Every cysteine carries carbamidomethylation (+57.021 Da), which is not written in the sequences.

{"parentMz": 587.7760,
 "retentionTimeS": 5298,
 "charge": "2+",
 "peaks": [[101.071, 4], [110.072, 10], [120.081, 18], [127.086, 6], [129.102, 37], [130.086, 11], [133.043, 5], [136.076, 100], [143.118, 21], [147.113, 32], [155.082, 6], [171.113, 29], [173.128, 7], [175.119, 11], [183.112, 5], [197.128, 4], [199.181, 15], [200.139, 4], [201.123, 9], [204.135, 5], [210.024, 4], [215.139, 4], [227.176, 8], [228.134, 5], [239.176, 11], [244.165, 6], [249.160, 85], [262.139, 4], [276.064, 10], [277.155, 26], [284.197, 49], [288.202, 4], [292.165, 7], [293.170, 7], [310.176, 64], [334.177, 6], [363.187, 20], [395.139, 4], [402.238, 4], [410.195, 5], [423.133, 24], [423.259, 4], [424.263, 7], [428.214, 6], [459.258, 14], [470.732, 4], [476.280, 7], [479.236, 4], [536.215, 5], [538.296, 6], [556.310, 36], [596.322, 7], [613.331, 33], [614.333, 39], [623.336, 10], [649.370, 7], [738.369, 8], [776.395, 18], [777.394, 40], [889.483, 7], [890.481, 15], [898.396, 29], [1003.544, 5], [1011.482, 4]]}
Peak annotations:
147.113 y1
262.139 y2
363.187 y3
623.336 y5
738.369 y6
898.396 y7
1011.482 y8
277.155 b2
129.102 y1-H2O
130.086 y1-NH3
249.160 a2
423.133 int. CDF
536.215 int. ICDF
120.081 imm. F
133.043 imm. C(cam)
136.076 imm. Y
Possible sequences:
#1 YICDFITDK (prob. 99%)
Modifications: only the fixed ones
Calculated monoisotopic mass: 1173.5376 Da
Share of listed intensity explained: 41%
From protein: Methyltransferase domain-containing protein (DPMN_076848, A0A9D4BQU6)
Location: 127-135
Measured neutral mass: 1173.537 Da
Order not fixed by the main ion series: F5-I6

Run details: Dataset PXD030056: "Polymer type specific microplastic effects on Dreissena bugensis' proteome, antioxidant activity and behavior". Taxon: Dreissena rostriformis bugensis. Sample conditions: material: digestive gland. Protease: trypsin. Note that the instrument was Q Exactive HF-X.